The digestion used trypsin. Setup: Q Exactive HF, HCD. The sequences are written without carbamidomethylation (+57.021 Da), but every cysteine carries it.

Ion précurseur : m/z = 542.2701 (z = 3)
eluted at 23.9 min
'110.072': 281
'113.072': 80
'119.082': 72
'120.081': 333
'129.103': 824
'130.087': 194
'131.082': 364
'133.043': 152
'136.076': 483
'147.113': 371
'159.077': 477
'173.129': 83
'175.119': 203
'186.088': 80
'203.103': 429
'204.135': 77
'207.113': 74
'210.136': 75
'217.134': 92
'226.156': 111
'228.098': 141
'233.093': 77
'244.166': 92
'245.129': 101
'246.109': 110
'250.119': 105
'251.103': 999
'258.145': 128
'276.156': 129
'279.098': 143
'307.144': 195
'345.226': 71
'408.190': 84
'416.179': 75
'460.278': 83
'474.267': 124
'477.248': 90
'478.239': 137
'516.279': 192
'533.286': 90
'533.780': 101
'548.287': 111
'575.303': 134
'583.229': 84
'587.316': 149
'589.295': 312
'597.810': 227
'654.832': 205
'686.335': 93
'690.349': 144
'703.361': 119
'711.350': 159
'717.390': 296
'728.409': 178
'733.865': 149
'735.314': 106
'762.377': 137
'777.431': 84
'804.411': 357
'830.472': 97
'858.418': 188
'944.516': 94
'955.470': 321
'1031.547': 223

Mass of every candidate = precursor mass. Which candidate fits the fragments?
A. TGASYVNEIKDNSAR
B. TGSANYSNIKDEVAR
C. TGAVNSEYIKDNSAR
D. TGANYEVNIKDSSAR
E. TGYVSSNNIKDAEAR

Choose B, TGSANYSNIKDEVAR. Compare the matched b and y ions: 6 for A, 16 for B, 5 for C, 4 for D and 4 for E.

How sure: very high, 99%
Annotation: 175.119 y1+ +R, 345.226 y3+ +VA, 474.267 y4+ +E, 589.295 y5+ +D, 717.390 y6+ +K, 830.472 y7+ +I, 944.516 y8+ +N, 1031.547 y9+ +S, 516.279 y9++, 597.810 y10++ +Y, 654.832 y11++ +N, 690.349 y12++ +A, 733.865 y13++ +S, 762.377 y14++ +G, 159.077 b2+ +TG, 246.109 b3+ +S, 228.098 b3-H2O+, 131.082 a2+, 136.076 imm Y